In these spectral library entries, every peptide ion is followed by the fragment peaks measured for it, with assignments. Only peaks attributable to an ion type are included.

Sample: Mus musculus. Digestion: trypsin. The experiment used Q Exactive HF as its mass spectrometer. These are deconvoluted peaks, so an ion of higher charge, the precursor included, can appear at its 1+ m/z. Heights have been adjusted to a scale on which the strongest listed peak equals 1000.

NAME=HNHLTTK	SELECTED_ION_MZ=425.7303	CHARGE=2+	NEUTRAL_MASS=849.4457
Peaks
• 74.060 = 51 (imm(T))
• 84.081 = 366 (imm(K-NH3))
• 86.096 = 157 (imm(L/I))
• 101.107 = 28 (imm(K))
• 110.071 = 1000 (imm(H))
• 129.102 = 364 (y1-H2O)
• 130.086 = 219 (y1-NH3)
• 147.112 = 262 (y1)
• 185.092 = 23 (TT-H2O internal)
• 203.103 = 14 (TT internal)
• 223.155 = 36 (HL-CO internal)
• 224.113 = 28 (a2)
• 230.149 = 72 (y2-H2O)
• 234.099 = 15 (b2-H2O)
• 235.082 = 86 (b2-NH3)
• 248.160 = 176 (y2)
• 251.149 = 101 (HL internal)
• 251.628 = 57 (b4++)
• 252.109 = 300 (b2)
• 302.152 = 69 (b5++)
• 349.207 = 99 (y3)
• 357.198 = 26 (y6++)
• 365.192 = 65 (NHL internal)
• 371.157 = 167 (b3-H2O)
• 372.140 = 31 (b3-NH3)
• 389.168 = 106 (b3)
• 416.723 = 38 (parent-H2O++)
• 417.217 = 25 (parent-NH3++)
• 462.294 = 22 (y4)
• 466.243 = 14 (NHLT internal)
• 474.255 = 23 (a4)
• 502.249 = 34 (b4)
• 585.287 = 127 (b5-H2O)
• 599.352 = 25 (y5)
• 850.450 = 153 (parent)
Match probability: 0.99

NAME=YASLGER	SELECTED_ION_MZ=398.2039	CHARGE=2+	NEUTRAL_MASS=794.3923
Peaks
• 60.045 = 12 (imm(S))
• 84.044 = 14 (imm(E-H2O))
• 86.096 = 80 (imm(L/I))
• 112.087 = 10 (imm(R-NH3))
• 136.076 = 1000 (imm(Y))
• 158.092 = 35 (y1-NH3)
• 159.077 = 12 (AS internal)
• 173.128 = 55 (SL-CO internal)
• 175.119 = 113 (y1)
• 201.124 = 16 (SL internal)
• 207.113 = 431 (a2)
• 235.107 = 103 (b2)
• 258.147 = 12 (SLG internal)
• 304.128 = 21 (b3-H2O)
• 322.140 = 18 (b3)
• 344.155 = 39 (y3-NH3)
• 361.183 = 94 (y3)
• 474.267 = 48 (y4)
• 561.298 = 146 (y5)
• 632.335 = 31 (y6)
Match probability: 0.99